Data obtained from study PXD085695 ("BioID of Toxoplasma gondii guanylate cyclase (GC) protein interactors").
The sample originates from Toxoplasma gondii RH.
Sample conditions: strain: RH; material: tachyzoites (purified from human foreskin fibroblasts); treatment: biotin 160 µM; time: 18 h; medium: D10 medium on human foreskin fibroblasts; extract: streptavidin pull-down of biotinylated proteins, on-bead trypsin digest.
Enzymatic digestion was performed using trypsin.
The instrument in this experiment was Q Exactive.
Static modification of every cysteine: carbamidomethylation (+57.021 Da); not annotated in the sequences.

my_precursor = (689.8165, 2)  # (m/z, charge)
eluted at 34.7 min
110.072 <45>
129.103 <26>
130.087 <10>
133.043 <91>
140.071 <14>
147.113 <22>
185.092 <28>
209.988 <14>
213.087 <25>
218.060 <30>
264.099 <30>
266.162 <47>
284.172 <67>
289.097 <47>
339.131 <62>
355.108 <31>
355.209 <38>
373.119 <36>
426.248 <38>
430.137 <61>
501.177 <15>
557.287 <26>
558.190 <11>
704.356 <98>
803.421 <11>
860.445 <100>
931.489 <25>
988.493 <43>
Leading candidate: ETCGAGVFMAAHK
Estimated probability: 0.99
Mods: only the fixed ones; Formula: C58H91N17O18S2; Monoisotopic mass: 1377.6169 Da; Precursor mass error: +1.1 ppm; Cleavages seen: 10 of 12; Protein match: Ribosomal-ubiquitin protein RPS27A (BN1205_006260, B9PQ37); Protein positions: 124-136; Neutral mass: 1377.618 Da; Residues the ladder does not order: E1-C3
Peak assignments: 110.072: imm(H), 129.103: y1-H2O, 130.087: y1-NH3, 133.043: imm(C(cam)), 147.113: y1, 213.087: b2-H2O, 218.060: internal CG, 266.162: y2-H2O, 284.172: y2, 289.097: internal CGA, 355.209: y3, 373.119: b3-H2O, 426.248: y4, 430.137: b4-H2O, 501.177: b5-H2O, 557.287: y5, 704.356: y6, 803.421: y7, 860.445: y8, 931.489: y9, 988.493: y10